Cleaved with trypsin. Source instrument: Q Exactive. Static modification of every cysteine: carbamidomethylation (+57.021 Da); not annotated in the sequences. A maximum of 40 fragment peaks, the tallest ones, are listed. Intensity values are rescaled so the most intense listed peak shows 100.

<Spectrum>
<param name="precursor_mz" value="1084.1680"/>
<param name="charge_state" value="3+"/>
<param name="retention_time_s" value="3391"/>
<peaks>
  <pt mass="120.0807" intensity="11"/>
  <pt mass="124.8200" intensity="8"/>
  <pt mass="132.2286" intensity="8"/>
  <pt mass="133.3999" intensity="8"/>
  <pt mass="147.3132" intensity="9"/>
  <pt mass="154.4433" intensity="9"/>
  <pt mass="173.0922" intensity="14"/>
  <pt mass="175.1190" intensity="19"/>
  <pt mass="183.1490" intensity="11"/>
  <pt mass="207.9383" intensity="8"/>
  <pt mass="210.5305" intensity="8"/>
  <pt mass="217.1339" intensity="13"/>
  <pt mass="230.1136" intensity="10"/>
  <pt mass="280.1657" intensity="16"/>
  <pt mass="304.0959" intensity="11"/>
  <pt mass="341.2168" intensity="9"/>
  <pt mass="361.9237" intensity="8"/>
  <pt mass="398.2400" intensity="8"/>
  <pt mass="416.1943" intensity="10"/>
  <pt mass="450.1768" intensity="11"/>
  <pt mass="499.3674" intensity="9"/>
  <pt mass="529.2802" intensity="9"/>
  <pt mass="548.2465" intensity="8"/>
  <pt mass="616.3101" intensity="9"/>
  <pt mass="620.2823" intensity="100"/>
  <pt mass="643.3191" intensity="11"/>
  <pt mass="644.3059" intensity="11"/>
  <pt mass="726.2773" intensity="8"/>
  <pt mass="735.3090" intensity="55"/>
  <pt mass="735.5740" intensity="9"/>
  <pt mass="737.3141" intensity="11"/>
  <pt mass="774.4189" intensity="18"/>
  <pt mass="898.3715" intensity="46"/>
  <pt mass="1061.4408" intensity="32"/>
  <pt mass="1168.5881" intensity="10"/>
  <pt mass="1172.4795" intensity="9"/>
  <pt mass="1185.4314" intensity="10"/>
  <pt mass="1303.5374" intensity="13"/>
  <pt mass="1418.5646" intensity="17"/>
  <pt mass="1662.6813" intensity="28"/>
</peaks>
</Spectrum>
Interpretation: TAGFGINILGMDPLSTPFDNQYYN(+0.98)GLCDR
Conf.: 0.90
PTMs: deamidation on N24 | Elemental formula: C143H212N36O47S2 | Monoisotopic mass: 3249.4747 Da | Intensity explained: 70% | Backbone bonds with an ion: 12 of 28 | Residues whose order the peaks leave open: T1-A2, F4-I8, L9-T16, P17-F18, N20-Q21, G25-L26, C27-D28
Labelled peaks: [(175.1190, "y1"), (450.1768, "y3"), (620.2823, "y5"), (735.3090, "y6"), (898.3715, "y7"), (1061.4408, "y8"), (1303.5374, "y10"), (1418.5646, "y11"), (1662.6813, "y13"), (173.0922, "b2"), (230.1136, "b3"), (774.4189, "b8"), (416.1943, "b5-H2O"), (529.2802, "b6-H2O"), (643.3191, "b7-H2O"), (644.3059, "b7-NH3"), (304.0959, "int. GMD"), (341.2168, "int. INI"), (398.2400, "int. GINI"), (120.0807, "F immonium")]